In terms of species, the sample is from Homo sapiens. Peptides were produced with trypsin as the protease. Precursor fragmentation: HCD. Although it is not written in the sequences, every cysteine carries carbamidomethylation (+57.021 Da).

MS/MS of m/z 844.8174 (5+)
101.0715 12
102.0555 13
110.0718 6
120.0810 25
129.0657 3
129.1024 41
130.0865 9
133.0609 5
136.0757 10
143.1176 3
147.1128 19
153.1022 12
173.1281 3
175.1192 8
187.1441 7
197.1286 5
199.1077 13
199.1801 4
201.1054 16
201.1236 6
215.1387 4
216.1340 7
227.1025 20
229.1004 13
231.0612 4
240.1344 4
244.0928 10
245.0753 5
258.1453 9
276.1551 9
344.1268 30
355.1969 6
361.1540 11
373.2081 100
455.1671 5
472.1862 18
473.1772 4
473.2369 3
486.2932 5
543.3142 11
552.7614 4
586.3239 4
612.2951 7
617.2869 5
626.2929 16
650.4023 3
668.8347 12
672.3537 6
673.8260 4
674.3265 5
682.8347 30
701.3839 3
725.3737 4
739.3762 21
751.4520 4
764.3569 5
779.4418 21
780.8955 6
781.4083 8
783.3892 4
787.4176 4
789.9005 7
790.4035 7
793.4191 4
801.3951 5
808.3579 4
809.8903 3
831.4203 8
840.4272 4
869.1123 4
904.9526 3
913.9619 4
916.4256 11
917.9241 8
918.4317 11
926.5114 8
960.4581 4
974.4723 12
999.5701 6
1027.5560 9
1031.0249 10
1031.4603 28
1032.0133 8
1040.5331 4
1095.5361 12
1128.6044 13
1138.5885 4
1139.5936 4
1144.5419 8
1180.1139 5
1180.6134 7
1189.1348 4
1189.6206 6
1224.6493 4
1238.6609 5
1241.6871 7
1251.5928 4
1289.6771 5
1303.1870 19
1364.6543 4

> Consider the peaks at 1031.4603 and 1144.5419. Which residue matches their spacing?
The gap comes to 113.0816. The residue that fits is leucine or isoleucine (L/I), residue mass 113.0841.

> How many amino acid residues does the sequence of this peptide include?
It contains 37 residues.

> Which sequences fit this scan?
KALDRCSEGSFLLTTFPRPVTVEPMDQLDDEEGLPEK
Probability correct: 0.99

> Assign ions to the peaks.
y1: 147.1128
y2: 276.1551
y3: 373.2081
y4: 486.2932
y5: 543.3142
y6: 672.3537
y7: 801.3951
y8: 916.4256
y9: 1031.4603
y10: 1144.5419
y14 2+: 808.3579
b7: 831.4203
b8: 960.4581
b10 2+: 552.7614
b11: 1251.5928
b11 2+: 626.2929
b12: 1364.6543
b12 2+: 682.8347
b13 2+: 739.3762
b14 2+: 789.9005
b15 2+: 840.4272
b16 2+: 913.9619
b18 2+: 1040.5331
b20 2+: 1138.5885
b21 2+: 1189.1348
b22 2+: 1238.6609
b23 2+: 1303.1870
b23 3+: 869.1123
y1-H2O: 129.1024
y1-NH3: 130.0865
y2-H2O: 258.1453
y3-H2O: 355.1969
y7-H2O: 783.3892
b11-H2O 2+: 617.2869
b12-H2O 2+: 673.8260
b12-NH3 2+: 674.3265
b14-H2O 2+: 780.8955
b16-H2O 2+: 904.9526
b18-NH3 2+: 1032.0133
b21-H2O 2+: 1180.1139
b21-NH3 2+: 1180.6134
int(VT-CO): 173.1281
int(LT-CO): 187.1441
int(PV): 197.1286
int(EP-CO): 199.1077
int(PM-CO): 201.1054
int(VT): 201.1236
int(LT): 215.1387
int(EP): 227.1025
int(PM): 229.1004
int(DD): 231.0612
int(DQ): 244.0928
int(DE): 245.0753
int(PMD): 344.1268
int(PMDQ): 472.1862
int(PRPVTV): 650.4023
imm Q: 101.0715
imm E: 102.0555
imm F: 120.0810
b14 2+ M+1: 790.4035

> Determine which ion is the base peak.
What appears at m/z 373.2081 is y3, namely the last 3 residues (PEK), charge 1+.

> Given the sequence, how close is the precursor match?
From the calculated m/z, 844.8163, an error of +1.3 ppm follows.

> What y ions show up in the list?
y1, y2, y3, y4, y5, y6, y7, y8, y9, y10 and y14.